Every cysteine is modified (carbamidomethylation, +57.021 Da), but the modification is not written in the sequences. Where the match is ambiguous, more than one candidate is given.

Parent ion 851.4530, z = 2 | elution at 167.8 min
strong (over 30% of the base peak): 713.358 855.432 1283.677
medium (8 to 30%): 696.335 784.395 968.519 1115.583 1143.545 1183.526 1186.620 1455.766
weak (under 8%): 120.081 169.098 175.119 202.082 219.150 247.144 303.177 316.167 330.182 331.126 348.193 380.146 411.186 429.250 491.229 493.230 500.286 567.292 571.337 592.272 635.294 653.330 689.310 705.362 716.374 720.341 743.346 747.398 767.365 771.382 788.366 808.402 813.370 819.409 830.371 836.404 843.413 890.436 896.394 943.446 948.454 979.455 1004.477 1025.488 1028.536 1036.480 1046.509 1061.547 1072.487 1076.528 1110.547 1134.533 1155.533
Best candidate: VFTAPAFLAAPPTDGAR 99%
Modifications: none
Chemical formula: C79H120N20O22
Calculated mass: 1700.8886 Da
Explained intensity: 69%
Cleavages seen: 11 of 16
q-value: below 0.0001
From protein: Transcription factor/nuclear export subunit 2 (TGRH88_080520, A0A7J6K5B0)
Residues: 136-152
Observed mass: 1700.891 Da
Order not fixed by the main ion series: V1-F2, P11-D14, G15-A16
Peak annotations: 175.119 is y1, 303.177 is y3, 713.358 is y7, 784.395 is y8, 855.432 is y9, 968.519 is y10, 1115.583 is y11, 1186.620 is y12, 1283.677 is y13, 1455.766 is y15, 247.144 is b2, 348.193 is b3, 696.335 is y7-NH3, 767.365 is y8-NH3, 330.182 is b3-H2O, 716.374 is b7-H2O, 219.150 is a2, 169.098 is int. AP, 316.167 is int. PAF, 411.186 is int. PPTD, 429.250 is int. PAFL, 500.286 is int. PAFLA, 120.081 is immonium F

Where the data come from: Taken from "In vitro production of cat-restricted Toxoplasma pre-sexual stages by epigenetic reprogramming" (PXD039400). The study covers Homo sapiens and Toxoplasma gondii RH. The study tests whether the transcription factors AP2XII-1 and AP2XI-2 repress merozoite genes in Toxoplasma tachyzoites. Human fibroblasts were infected with an RH strain in which both factors carry auxin-inducible degrons. The cells were treated with indole-3-acetic acid for 24, 32 or 48 h or mock-treated, and whole-proteome changes were measured in three biological replicates per condition. Sample details: strain: RH AP2XII-1 mAID / AP2XI-2 mAID; material: infected human foreskin fibroblast cells; genotype: AP2XII-1 and AP2XI-2 conditional double knockdown (auxin-inducible degron); treatment: indole-3-acetic acid (AP2 depletion); time: 48 h; medium: DMEM with 10% fetal bovine serum. Digested with trypsin. Mass spectrometer: Q Exactive HF.